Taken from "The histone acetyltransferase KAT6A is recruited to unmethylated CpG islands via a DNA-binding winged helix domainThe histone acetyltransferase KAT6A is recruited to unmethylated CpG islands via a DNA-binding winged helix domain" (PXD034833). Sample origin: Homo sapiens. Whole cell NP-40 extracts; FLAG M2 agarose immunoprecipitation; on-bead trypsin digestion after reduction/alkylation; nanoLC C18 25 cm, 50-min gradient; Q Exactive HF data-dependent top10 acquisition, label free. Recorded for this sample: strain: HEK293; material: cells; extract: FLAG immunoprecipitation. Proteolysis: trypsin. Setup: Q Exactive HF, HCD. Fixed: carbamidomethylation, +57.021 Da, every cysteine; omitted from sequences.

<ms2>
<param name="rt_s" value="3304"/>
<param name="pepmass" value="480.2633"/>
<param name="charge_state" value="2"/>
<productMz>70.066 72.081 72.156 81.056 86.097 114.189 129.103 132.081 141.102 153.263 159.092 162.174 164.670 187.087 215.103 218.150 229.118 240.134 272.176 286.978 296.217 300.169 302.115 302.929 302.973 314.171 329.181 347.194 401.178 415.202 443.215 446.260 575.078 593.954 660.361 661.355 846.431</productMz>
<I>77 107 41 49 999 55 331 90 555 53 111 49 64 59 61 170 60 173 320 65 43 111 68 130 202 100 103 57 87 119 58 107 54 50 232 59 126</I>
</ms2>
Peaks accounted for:
  218.150 y2 +KA
  347.194 y3 +E
  446.260 y4 +V
  660.361 y6 +DV
  846.431 y7 +W
  300.169 b2 +IW
  415.202 b3 +D
  329.181 y3-H2O
  272.176 a2
  215.103 internal DV
  229.118 internal VE
  302.115 internal WD
  314.171 internal DVV
  443.215 internal DVVE
  72.081 immonium V
  86.097 immonium L/I
  159.092 immonium W
Proposed sequence: IWDVVEKA
Confidence: firm
Modified residues: none | Chemical formula: C45H70N10O13 | Theoretical neutral mass: 958.5124 Da | Error: -0.3 ppm | Bond coverage: 6 of 7 | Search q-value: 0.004 | Measured neutral mass: 958.512 Da | Peptide ends: one end was not made by the enzyme